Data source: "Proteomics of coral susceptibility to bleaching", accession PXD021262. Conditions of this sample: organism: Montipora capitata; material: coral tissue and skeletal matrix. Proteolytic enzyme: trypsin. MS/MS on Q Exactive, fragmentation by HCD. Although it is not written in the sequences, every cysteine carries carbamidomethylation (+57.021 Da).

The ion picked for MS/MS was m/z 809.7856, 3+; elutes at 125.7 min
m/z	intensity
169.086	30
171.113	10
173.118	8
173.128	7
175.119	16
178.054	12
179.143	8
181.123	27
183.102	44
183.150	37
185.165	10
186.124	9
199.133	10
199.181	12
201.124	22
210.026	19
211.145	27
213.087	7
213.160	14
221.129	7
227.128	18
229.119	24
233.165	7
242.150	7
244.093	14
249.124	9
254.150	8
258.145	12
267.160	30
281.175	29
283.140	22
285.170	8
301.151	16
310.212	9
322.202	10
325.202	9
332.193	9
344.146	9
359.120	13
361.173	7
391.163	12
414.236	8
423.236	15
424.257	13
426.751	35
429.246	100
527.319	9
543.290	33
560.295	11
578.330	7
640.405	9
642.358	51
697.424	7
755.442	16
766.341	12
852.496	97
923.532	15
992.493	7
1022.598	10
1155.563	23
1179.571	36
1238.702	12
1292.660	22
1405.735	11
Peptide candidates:
1. LDDQFFLGKDILVAPIVNPGQK (0.99)
PTMs: none; Theoretical neutral mass: 2426.3209 Da; Error: +5.8 ppm; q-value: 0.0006; Neutral mass: 2426.335 Da
Peak labels: 429.246 y4, 852.496 y8, 642.358 y6, 183.150 internal PI-28, 1179.571 b10, 426.751 y8^2, 543.290 y5, 211.145 internal PI, 229.119 b2, 1292.660 b11, 201.124 a2, 283.140 internal PGQ, 755.442 y7, 301.151 internal GKD, 923.532 y9, 244.093 internal DQ, 213.160 internal LV, 359.120 internal DDQ, 424.257 internal PIVN, 766.341 b6, 391.163 internal DQF, 258.145 y2-17, 1405.735 b12, 185.165 internal LV-28, 1022.598 y10, 171.113 internal LG, 186.124 internal GK, 310.212 internal PIV, 332.193 y3, 344.146 b3, 414.236 internal LGKD, 578.330 internal PIVNPG